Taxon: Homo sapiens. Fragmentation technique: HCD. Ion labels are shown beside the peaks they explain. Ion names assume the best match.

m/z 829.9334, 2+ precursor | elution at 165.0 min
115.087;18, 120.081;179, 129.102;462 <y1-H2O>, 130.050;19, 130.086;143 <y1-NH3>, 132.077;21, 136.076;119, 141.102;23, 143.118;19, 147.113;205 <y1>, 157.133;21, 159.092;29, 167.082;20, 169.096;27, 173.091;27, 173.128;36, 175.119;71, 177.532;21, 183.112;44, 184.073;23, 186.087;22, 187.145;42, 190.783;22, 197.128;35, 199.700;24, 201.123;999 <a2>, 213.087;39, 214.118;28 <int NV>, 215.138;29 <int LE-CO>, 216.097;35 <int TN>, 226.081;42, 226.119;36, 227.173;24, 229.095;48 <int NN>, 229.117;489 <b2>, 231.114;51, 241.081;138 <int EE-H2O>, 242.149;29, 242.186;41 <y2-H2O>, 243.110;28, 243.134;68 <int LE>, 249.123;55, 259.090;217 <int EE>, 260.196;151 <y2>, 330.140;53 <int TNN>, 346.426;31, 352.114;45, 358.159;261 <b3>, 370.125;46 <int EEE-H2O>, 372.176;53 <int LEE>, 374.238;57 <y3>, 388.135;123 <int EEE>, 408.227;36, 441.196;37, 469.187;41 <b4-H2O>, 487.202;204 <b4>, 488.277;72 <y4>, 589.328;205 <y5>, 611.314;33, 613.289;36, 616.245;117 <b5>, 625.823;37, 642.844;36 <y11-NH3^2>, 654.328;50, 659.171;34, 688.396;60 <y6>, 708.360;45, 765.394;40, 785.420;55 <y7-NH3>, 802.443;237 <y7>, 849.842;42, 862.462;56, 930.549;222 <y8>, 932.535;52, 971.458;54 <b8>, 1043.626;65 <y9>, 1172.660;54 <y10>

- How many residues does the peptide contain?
  14 residues.

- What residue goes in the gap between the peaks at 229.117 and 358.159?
  Taking the difference yields 129.042, in agreement with glutamate (E), residue mass 129.043.

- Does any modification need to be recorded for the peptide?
  Nope.

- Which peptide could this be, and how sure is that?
  DLEEELKNVTNNLK, secure, 99%

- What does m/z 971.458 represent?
  The annotation at m/z 971.458 is b8, which stands for the first 8 residues (DLEEELKN), charge 1+.